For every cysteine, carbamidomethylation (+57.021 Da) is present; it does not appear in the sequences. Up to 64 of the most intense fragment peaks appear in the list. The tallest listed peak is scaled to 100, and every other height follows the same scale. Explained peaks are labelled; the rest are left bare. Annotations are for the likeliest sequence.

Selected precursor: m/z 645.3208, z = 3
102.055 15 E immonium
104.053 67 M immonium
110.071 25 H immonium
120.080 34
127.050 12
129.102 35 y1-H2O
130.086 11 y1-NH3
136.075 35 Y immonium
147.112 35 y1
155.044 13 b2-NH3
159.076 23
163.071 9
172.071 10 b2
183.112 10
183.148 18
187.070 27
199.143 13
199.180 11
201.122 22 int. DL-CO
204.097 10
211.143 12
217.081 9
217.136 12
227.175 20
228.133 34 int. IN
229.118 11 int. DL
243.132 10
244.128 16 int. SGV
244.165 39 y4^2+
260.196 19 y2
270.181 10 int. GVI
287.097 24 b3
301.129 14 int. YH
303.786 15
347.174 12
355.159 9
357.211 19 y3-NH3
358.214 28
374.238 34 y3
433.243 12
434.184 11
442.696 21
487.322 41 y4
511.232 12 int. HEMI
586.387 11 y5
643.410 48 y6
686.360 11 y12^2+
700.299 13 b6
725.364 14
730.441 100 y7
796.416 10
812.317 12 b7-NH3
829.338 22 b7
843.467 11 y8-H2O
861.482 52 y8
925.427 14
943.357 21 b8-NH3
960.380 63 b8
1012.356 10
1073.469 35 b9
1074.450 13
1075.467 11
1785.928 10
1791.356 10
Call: GNDLYHEMIMSGVINLK
Match probability: 99%
PTMs: none; Calculated mass: 1932.9438 Da; Error: -1.6 ppm; Bonds covered: 14 of 16; Protein match: ATP synthase subunit beta (LOC116305101, A0A6P8IV21); Order not fixed by the main ion series: G1-N2, L4-Y5

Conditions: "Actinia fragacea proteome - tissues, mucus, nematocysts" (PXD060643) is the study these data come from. Sample organism: Actinia fragacea. Sample conditions: extract: SDT buffer protein extract, trypsin digest. The proteins were cleaved with trypsin. Tandem mass spectra were obtained on Q Exactive HF by means of HCD fragmentation.